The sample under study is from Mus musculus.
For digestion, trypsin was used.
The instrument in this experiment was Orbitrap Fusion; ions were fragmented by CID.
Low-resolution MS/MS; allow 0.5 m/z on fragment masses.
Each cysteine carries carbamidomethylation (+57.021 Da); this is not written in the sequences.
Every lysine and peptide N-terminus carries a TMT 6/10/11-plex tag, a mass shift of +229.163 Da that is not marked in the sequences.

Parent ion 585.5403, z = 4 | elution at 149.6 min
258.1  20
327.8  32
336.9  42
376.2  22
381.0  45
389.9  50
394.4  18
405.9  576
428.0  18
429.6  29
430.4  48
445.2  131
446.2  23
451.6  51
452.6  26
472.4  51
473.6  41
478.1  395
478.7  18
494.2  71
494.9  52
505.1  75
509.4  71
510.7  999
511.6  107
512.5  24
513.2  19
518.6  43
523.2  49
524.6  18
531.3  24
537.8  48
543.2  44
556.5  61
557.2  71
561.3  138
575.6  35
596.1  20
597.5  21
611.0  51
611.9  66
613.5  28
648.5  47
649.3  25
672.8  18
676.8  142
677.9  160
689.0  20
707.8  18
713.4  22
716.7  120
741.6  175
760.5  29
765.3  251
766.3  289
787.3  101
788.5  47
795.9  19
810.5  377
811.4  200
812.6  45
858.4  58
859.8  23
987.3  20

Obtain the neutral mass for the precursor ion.
2338.132 Da, calculated as (m/z − 1.00728) × 4.

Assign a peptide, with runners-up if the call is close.
FS[+79.9663]WGAEGQKPGFGYGGR
Reliability: very strong

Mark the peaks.
405.9 -> y8++; 509.4 -> y5; 561.3 -> parent-H3PO4++++; 648.5 -> y10++; 676.8 -> y11++; 713.4 -> y7; 716.7 -> b9-H3PO4++; 741.6 -> y12++; 760.5 -> b5-H3PO4; 765.3 -> b9++ or b10-H3PO4++; 787.3 -> b4; 788.5 -> b4 isotope; 810.5 -> y8; 811.4 -> y8 isotope; 858.4 -> b5